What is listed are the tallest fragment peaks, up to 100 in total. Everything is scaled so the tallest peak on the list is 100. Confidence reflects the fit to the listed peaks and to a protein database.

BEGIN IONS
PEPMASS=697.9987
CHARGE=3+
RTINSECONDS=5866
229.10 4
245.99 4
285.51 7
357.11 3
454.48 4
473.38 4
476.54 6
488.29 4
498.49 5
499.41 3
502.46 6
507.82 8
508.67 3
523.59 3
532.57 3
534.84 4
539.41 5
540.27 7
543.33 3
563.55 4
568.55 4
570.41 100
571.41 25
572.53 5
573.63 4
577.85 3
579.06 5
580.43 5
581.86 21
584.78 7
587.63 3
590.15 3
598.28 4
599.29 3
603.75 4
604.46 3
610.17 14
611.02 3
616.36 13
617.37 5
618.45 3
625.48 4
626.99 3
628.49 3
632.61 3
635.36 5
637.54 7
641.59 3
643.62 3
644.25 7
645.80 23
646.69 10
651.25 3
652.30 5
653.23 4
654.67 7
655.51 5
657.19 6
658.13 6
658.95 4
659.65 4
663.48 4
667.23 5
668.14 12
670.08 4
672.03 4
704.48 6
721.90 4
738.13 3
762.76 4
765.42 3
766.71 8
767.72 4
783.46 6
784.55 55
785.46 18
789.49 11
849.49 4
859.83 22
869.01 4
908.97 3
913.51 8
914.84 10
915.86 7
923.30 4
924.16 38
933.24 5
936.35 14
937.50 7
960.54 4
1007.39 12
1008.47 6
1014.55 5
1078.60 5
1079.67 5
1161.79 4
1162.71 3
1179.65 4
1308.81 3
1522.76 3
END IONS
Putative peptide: VEQWMDFAATEVDPNIAR
Estimated confidence: 99%
Modified residues: none
Molecular formula: C92H138N24O30S
Backbone bonds with an ion: 10 of 17
Measured neutral mass: 2090.974 Da
Residues the ladder does not order: V1-Q3, W4-D6, V12-D13, N15-I16, A17-R18
Peak identities:
473.38: y4
570.41: y5
784.55: y7
913.51: y8
1014.55: y9
507.82: y9++
357.11: b3
789.49: b6
936.35: b7
1007.39: b8
1078.60: b9
1179.65: b10
1522.76: b13
924.16: b16++
645.80: b11-H2O++
914.84: b16-H2O++
859.83: y15-H2O++ or y15-NH3++
571.41: y5 iso1
785.46: y7 iso1
937.50: b7 iso1
1008.47: b8 iso1

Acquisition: Species listed for the study: Triticum aestivum and [Pennisetum] glaucum subsp. monodii. Comparative physiological and proteomic study of drought stress responses in drought-tolerant and susceptible genotypes of pearl millet (843-22B, ICTP8203) and wheat (White Fife, TRI 5630). Roots, leaves and seeds were collected from well-watered control and drought-stressed plants with four biological replicates per condition to define stay-green and senescence proteome signatures. Experimental condition: extract: total protein, SDS-PAGE pre-fractionated, in-gel tryptic digest. The protein sample was treated with trypsin for digestion. For these measurements the instrument was LTQ Orbitrap Elite and fragmentation was done by CID. Fragment m/z values are accurate only to about 0.5.